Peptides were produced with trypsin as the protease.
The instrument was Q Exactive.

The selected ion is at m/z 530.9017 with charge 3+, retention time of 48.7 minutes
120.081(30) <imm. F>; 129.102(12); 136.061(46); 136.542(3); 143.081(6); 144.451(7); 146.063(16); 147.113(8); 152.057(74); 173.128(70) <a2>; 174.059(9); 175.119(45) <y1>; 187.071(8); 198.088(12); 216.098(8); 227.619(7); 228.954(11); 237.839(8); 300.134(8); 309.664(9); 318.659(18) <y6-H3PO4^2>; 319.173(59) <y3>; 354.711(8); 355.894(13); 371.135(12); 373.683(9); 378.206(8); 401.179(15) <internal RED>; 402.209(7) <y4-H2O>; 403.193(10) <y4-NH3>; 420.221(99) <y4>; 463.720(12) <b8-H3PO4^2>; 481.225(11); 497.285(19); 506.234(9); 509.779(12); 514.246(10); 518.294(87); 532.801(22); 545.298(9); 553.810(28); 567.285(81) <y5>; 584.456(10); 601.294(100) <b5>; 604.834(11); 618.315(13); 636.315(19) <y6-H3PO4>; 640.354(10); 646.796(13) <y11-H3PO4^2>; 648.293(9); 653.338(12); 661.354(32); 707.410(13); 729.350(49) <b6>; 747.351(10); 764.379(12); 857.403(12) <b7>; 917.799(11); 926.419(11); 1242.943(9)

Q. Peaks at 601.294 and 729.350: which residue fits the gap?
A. Delta = 128.056; match: glutamine (Q) (residue mass 128.059).

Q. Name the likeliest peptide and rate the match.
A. SLREDQQS(+79.97)FTGSR
Assignment confidence: 99%

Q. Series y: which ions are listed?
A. y1, y3, y4 and y5.